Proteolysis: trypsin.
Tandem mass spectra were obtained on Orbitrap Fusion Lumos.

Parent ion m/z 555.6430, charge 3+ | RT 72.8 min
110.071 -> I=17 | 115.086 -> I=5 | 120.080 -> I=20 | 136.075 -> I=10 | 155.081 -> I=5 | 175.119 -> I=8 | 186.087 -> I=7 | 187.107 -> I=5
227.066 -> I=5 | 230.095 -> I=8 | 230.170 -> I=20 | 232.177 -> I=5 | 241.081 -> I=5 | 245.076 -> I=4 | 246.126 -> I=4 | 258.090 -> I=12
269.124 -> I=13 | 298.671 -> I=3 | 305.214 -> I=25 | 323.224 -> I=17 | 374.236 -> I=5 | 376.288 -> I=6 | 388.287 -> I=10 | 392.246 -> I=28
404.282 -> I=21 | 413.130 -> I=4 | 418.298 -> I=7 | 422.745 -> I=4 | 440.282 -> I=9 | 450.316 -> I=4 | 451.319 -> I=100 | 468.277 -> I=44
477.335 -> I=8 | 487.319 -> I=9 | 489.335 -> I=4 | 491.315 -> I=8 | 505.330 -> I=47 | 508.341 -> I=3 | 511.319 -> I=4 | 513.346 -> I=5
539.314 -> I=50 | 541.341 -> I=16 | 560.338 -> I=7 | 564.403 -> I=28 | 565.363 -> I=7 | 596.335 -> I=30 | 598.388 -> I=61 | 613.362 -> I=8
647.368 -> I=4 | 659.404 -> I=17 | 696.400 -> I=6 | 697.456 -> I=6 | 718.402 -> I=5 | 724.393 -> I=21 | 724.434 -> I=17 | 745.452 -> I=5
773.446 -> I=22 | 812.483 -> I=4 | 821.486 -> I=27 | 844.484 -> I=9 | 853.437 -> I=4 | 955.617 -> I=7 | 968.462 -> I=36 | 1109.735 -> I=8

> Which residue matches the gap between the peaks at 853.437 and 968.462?
With a residue mass of 115.027, aspartate (D) matches the gap of 115.025.

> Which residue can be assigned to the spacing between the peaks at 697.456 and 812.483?
That is a gap of 115.027, so it matches aspartate (D) (residue mass 115.027).

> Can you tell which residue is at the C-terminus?
Lysine, K.

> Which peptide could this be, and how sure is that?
{"(+304.21)-YAGQEDVFK(+304.21)": "99%"}

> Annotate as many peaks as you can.
imm. F	120.080
imm. Y	136.075
internal GQ	186.087
internal ED-H2O	227.066
internal ED	245.076
whole tag	305.214
a1	440.282
y1	451.319
b1	468.277
a2	511.319
b2	539.314
b3	596.335
y2	598.388
a4	696.400
y3	697.456
b4	724.393
y4	812.483
b5	853.437
b6	968.462

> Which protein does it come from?
Kinesin family member 13B (Kif13b, A0A286YCV9), residues 73 to 81.

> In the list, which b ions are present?
b1, b2, b3, b4, b5 and b6.

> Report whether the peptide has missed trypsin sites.
Missed cleavages: none.

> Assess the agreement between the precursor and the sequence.
theoretical_mz=555.6428; error=+0.3 ppm.